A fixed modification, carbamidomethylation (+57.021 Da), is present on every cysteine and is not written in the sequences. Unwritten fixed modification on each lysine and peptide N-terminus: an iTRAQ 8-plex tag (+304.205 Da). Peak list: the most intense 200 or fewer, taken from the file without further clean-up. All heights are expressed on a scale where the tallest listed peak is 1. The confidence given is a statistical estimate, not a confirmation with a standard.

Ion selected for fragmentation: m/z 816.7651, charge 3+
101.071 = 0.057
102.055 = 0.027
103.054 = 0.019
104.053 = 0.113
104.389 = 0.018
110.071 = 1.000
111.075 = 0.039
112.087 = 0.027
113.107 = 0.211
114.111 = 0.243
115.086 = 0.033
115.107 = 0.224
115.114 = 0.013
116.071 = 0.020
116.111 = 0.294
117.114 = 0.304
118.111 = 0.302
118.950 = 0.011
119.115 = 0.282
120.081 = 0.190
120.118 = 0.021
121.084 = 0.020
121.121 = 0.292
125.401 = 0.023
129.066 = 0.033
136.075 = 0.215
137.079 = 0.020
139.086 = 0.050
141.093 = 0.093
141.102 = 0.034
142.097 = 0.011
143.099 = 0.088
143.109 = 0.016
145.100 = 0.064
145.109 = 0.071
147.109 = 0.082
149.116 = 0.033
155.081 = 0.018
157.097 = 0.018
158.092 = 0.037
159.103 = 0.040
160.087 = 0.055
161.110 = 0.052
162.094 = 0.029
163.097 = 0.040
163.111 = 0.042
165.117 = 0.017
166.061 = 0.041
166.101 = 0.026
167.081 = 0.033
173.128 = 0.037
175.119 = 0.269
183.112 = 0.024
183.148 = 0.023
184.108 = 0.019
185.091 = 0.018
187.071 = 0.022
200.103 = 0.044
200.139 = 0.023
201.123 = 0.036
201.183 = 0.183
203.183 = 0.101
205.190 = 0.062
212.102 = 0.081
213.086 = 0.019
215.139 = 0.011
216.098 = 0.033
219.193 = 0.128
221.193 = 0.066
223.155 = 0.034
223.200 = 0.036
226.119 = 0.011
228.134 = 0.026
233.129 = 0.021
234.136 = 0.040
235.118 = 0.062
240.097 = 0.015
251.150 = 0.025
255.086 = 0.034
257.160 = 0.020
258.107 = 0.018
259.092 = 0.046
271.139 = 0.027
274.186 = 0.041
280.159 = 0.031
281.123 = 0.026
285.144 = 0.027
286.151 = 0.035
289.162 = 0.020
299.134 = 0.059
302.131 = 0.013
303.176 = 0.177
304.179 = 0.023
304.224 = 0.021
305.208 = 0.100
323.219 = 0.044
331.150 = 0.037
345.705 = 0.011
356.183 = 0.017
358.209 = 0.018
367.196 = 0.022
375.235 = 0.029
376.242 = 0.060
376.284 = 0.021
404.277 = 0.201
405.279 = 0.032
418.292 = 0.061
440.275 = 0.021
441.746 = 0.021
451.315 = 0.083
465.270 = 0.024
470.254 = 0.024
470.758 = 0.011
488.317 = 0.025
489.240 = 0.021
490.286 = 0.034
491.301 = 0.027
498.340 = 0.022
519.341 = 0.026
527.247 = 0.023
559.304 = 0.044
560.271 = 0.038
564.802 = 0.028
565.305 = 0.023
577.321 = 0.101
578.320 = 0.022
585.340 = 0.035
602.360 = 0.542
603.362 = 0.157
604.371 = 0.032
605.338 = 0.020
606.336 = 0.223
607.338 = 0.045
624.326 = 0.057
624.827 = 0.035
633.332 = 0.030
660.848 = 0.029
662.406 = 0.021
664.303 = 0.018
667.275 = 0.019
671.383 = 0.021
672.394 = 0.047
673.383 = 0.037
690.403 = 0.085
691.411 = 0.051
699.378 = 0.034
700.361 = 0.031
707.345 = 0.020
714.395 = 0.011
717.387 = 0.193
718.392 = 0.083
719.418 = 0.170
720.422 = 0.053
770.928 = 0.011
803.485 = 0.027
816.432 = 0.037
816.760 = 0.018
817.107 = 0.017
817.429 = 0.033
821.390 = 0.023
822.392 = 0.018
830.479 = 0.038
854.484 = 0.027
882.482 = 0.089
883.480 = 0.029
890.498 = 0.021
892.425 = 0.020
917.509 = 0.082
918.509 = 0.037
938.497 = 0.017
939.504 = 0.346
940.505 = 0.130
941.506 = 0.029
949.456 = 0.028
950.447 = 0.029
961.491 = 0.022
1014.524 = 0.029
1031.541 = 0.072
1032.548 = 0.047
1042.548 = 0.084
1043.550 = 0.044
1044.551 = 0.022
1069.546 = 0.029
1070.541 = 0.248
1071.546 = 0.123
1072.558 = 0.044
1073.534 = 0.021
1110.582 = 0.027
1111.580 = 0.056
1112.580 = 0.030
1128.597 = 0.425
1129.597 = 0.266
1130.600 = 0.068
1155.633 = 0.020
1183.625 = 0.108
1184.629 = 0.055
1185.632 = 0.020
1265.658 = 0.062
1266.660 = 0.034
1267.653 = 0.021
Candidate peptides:
#1 VSDLYGMIHPNSLN(deam)NLTVR | 0.98
PTMs: deamidation on N14
Chemical formula: C100[13C]7H174N29[15N]O33S
Monoisotopic mass: 2447.2785 Da
Explained intensity: 69%
Cleavages seen: 17 of 18
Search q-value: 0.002
Source protein: Peroxiredoxin (MAE_36510, B0JNP3)
Organism: Microcystis aeruginosa
Residues whose order the peaks leave open: S2-D3
Peak annotations: 175.119: y1 | 274.186: y2 | 375.235: y3 | 488.317: y4 | 602.360: y5 | 717.387: y6 | 830.479: y7 | 917.509: y8 | 1031.541: y9 | 1128.597: y10 | 564.802: y10^2+ | 1265.658: y11 | 633.332: y11^2+ | 404.277: b1 | 606.336: b3 | 719.418: b4 | 882.482: b5 | 939.504: b6 | 1070.541: b7 | 1183.625: b8 | 660.848: b9^2+ | 158.092: y1-17 | 257.160: y2-17 | 358.209: y3-17 | 585.340: y5-17 | 699.378: y6-18 | 700.361: y6-17 | 1014.524: y9-17 | 1110.582: y10-18 | 1111.580: y10-17 | 624.326: y11-18^2+ | 376.284: a1 | 854.484: a5 | 1042.548: a7 | 1155.633: a8 | 816.760: parent^3+ | 173.128: int SL-28 | 183.112: int SL-18 | 184.108: int PN-28 | 200.139: int NL-28 | 201.123: int SL | 212.102: int PN | 215.139: int LT | 223.155: int IH-28 | 228.134: int NL | 235.118: int HP | 251.150: int IH | 281.123: int PNS-18 | 299.134: int PNS | 527.247: int PNSLN(deam) | 104.053: immonium M | 110.071: immonium H | 112.087: immonium R-17 | 136.075: immonium Y | 113.107: tag reporter | 114.111: tag reporter | 115.107: tag reporter | 115.114: tag reporter | 116.111: tag reporter | 117.114: tag reporter | 118.111: tag reporter | 119.115: tag reporter | 120.118: tag reporter | 121.121: tag reporter | 111.075: immonium H M+1 | 137.079: immonium Y M+1 | 405.279: b1 M+1 | 565.305: y10^2+ M+1 | 603.362: y5 M+1 | 604.371: y5 M+2 | 607.338: b3 M+1 | 624.827: y11-18^2+ M+1 | 718.392: y6 M+1 | 720.422: b4 M+1 | 883.480: b5 M+1 | 918.509: y8 M+1 | 940.505: b6 M+1 | 941.506: b6 M+2 | 1032.548: y9 M+1 | 1043.550: a7 M+1 | 1044.551: a7 M+2 | 1071.546: b7 M+1 | 1072.558: b7 M+2 | 1112.580: y10-17 M+1 | 1129.597: y10 M+1 | 1130.600: y10 M+2 | 1184.629: b8 M+1 | 1185.632: b8 M+2 | 1266.660: y11 M+1 | 1267.653: y11 M+2

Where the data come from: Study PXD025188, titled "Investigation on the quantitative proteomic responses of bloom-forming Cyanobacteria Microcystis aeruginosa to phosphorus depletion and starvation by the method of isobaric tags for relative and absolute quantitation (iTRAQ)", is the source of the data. Sample organism: Microcystis aeruginosa. Recorded for this sample: strain: FACHB-905; material: cells; medium: BG-11 with varied phosphorus; time: 7 days; mixed conditions: phosphorus 5.4 mg/L (2 replicates), 0.054 mg/L (3 replicates), 0 mg/L (3 replicates); fraction: SCX fraction 9. The digesting enzyme was trypsin. Note that the data were acquired on Q Exactive HF with HCD fragmentation.